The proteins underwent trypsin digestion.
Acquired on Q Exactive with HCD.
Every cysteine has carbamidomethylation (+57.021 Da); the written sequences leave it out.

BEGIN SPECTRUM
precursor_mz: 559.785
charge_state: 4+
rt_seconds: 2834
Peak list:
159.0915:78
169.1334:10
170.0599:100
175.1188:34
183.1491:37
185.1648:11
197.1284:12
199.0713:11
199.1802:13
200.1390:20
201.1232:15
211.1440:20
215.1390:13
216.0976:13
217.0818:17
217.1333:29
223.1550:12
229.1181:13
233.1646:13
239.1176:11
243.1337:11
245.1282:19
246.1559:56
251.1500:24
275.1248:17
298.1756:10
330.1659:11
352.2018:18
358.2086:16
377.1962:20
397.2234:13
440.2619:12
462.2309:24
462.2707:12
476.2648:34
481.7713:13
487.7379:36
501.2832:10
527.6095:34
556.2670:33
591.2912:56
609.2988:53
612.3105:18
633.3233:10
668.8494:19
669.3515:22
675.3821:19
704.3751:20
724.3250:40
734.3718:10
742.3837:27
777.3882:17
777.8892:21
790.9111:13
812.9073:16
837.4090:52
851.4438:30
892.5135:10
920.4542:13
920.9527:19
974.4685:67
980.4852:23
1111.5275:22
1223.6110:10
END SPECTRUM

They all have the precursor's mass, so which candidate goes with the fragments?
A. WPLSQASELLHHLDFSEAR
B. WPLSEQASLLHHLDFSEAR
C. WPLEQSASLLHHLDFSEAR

It is A, WPLSQASELLHHLDFSEAR. Matched b and y ions by option: 16 for A, 13 for B and 13 for C.

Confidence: secure, 99%
Identified fragments: y_1 at 175.1188 | y_2 at 246.1559 | y_4 at 462.2309 | y_5 at 609.2988 | y_6 at 724.3250 | y_7 at 837.4090 | y_8 at 974.4685 | y_8^2+ at 487.7379 | y_9 at 1111.5275 | y_9^2+ at 556.2670 | y_11^2+ at 669.3515 | y_13^2+ at 777.3882 | y_14^2+ at 812.9073 | y_16^2+ at 920.4542 | b_3 at 397.2234 | b_5 at 612.3105 | y_5-H2O at 591.2912 | int(PL-CO) at 183.1491 | int(SE-H2O) at 199.0713 | int(LS) at 201.1232 | int(PL) at 211.1440 | int(EL-CO) at 215.1390 | int(SQ) at 216.0976 | int(SE) at 217.0818 | int(LH-CO) at 223.1550 | int(LD) at 229.1181 | int(EL) at 243.1337 | int(LH) at 251.1500 | int(HH) at 275.1248 | int(PLS) at 298.1756 | int(SEL) at 330.1659 | imm W at 159.0915 | y_13^2+ 13C at 777.8892 | y_16^2+ 13C at 920.9527
Likely co-fragmented peptide: VPFLDKEFIDVAMR, 3+, precursor 560.63. Ions: b_2 at 197.1284 | y_3 at 377.1962 | y_4 at 476.2648 | y_6 at 704.3751 | y_7 at 851.4438 | y_8 at 980.4852 | y_10 at 1223.6110